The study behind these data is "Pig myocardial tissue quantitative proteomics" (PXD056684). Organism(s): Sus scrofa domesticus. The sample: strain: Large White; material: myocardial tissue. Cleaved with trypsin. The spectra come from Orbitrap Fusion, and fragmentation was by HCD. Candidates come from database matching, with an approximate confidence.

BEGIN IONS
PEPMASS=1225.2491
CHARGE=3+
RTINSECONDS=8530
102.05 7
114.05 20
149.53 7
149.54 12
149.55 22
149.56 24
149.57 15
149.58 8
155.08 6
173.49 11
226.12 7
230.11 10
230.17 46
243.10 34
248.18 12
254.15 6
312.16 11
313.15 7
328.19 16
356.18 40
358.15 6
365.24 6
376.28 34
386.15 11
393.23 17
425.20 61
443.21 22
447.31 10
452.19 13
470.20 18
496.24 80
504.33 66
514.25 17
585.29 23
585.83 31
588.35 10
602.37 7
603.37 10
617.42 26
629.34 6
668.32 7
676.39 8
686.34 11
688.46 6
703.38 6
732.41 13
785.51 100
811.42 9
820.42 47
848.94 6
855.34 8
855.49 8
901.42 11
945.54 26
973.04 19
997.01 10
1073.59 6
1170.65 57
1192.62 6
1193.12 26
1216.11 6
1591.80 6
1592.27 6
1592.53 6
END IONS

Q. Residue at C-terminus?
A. Lysine, written K.

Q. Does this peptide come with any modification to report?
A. Yes, modified as follows: acetylation on the N-terminus, carbamidomethylation on C33 and a TMT 6/10/11-plex tag on K39.

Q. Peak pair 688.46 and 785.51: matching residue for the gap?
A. A gap of 97.05 fits proline (P), residue mass 97.05.

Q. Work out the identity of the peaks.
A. 102.05 -> imm. E | 114.05 -> b(1) | 155.08 -> internal PG | 226.12 -> internal APG | 230.11 -> internal TQ | 230.17 -> whole tag | 243.10 -> b(2) | 313.15 -> internal QSP | 328.19 -> a(3) | 356.18 -> b(3) | 376.28 -> y(1) | 386.15 -> internal PGAC[Carbamidomethyl] | 425.20 -> b(4)-H2O | 443.21 -> b(4) | 447.31 -> y(2) | 496.24 -> b(5)-H2O | 504.33 -> y(3) | 514.25 -> b(5) | 585.29 -> b(6) | 585.83 -> y(10)++ | 617.42 -> y(4) | 629.34 -> y(11)++ | 668.32 -> b(7)-H2O | 686.34 -> b(7) | 688.46 -> y(5) | 785.51 -> y(6) | 811.42 -> y(17)-H2O++ | 820.42 -> y(17)++ | 901.42 -> b(9) | 945.54 -> y(7) | 1073.59 -> y(9) | 1170.65 -> y(10)

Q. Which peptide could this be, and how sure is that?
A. [Acetyl]-AELSAATQSPSVSSSSGAESSAPGGGGGSPGAC[Carbamidomethyl]PALGAK[TMT6plex] (near certain, 99%)

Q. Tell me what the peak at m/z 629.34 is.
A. Identity of m/z 629.34: y(11)++ - the last 11 residues (SPGACPALGAK), charge 2+.